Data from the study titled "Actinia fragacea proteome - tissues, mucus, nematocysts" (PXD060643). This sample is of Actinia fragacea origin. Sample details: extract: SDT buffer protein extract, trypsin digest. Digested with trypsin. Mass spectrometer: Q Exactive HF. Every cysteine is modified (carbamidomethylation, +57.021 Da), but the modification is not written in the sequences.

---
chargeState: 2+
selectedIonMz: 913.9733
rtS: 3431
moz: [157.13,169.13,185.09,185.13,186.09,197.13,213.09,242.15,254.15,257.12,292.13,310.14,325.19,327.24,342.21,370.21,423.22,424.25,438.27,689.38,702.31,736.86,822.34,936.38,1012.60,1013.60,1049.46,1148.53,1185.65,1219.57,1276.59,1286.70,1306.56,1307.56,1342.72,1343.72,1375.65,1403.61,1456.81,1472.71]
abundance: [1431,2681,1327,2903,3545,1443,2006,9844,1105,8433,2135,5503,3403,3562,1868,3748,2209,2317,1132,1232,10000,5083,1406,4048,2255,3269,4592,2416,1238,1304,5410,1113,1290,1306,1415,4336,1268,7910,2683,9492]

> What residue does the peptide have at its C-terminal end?
Residue: lysine (K).

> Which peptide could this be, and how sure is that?
ALGLPVGAVINCADNTGGK
ID confidence: high, 99%

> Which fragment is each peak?
242.15: b3; 1472.71: y15; 1276.59: y13; 736.86: y15++; 1049.46: y10; 936.38: y9; 325.19: int PVGA; 185.13: b2; 1148.53: y11; 424.25: int PVGAV; 157.13: a2; 822.34: y8; 1219.57: y12; 1375.65: y14; 254.15: int PVG

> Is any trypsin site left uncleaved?
Missed sites: 0.

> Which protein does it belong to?
Large ribosomal subunit protein uL14 (LOC116295442, A0A6P8HUQ6, Actinia tenebrosa), residues 17 to 35.